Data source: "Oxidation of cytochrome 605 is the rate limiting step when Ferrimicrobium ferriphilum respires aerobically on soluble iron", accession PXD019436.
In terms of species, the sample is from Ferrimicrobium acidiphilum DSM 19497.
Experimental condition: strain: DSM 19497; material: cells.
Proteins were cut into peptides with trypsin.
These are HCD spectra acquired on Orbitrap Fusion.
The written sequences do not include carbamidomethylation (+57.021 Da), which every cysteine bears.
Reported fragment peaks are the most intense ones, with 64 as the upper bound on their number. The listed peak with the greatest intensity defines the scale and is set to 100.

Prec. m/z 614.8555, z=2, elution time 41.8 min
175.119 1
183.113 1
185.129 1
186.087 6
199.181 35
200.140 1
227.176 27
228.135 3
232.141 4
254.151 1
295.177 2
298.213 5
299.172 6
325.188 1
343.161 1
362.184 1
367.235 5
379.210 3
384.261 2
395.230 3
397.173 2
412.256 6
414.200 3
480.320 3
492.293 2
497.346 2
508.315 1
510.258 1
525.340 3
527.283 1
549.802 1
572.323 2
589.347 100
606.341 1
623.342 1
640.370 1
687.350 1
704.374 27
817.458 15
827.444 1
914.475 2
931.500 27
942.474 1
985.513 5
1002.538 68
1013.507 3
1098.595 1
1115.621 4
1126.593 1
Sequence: LLANLDPLFGR [confident, 99%]
Formula: C57H93N15O15; Precursor mass error: -0.9 ppm; Bonds covered: 10 of 10; Neutral mass: 1227.696 Da
Peak labels:
175.119 y1
185.129 int. LA
186.087 int. AN
199.181 a2
200.140 int. NL-CO
227.176 b2
228.135 int. NL
232.141 y2
295.177 y5++
298.213 b3
299.172 int. LAN
343.161 int. NLD
362.184 y3-NH3
379.210 y3
384.261 a4
395.230 b4-NH3
412.256 b4
414.200 int. ANLD
492.293 y4
497.346 a5
508.315 b5-NH3
525.340 b5
549.802 y10-NH3++
572.323 y5-NH3
589.347 y5
606.341 precursor-NH3++
623.342 b6-NH3
640.370 b6
687.350 y6-NH3
704.374 y6
817.458 y7
914.475 y8-NH3
931.500 y8
985.513 y9-NH3
1002.538 y9
1098.595 y10-NH3
1115.621 y10